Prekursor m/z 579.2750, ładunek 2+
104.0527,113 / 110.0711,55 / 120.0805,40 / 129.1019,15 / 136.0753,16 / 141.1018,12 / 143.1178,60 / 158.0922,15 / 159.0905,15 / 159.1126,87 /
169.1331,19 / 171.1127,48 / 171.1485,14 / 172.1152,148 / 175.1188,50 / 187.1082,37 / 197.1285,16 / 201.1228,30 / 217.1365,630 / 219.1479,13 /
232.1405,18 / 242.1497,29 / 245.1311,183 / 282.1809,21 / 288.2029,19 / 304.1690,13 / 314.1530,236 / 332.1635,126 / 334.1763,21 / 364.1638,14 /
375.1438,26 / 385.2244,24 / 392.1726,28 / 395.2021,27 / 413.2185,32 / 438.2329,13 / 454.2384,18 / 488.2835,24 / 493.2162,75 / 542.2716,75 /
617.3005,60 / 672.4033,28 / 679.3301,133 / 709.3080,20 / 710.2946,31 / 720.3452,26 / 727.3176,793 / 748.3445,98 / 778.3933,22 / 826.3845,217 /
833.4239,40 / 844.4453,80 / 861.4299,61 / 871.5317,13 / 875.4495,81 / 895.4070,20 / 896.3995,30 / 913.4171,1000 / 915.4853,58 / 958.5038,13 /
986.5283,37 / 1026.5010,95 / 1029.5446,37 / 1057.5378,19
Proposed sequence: MLSVFSTC[+57.0215]GR
Confidence: very strong
Measured neutral mass: 1156.535 Da
What each peak is: 913.4171 y8+; 727.3176 y6+; 217.1365 a2+; 314.1530 b3-H2O+; 826.3845 y7+; 245.1311 b2+; 332.1635 b3+; 104.0527 imm(M); 1026.5010 y9+; 159.1126 int SV-CO; 493.2162 y4+; 175.1188 y1+; 120.0805 imm(F); 187.1082 int SV; 413.2185 b4-H2O+; 710.2946 y6-NH3+; 896.3995 y8-NH3+; 201.1228 int LS; 392.1726 y3+; 375.1438 y3-NH3+; 334.1763 int SVF; 895.4070 y8-H2O+; 709.3080 y6-H2O+; 232.1405 y2+; 158.0922 y1-NH3+; 364.1638 y6++; 304.1690 a3+

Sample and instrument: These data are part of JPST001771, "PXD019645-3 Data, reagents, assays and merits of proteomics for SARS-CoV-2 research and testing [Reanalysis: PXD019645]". Sample details: material: cells. The digest was prepared with trypsin. Instrument: Orbitrap Fusion Lumos.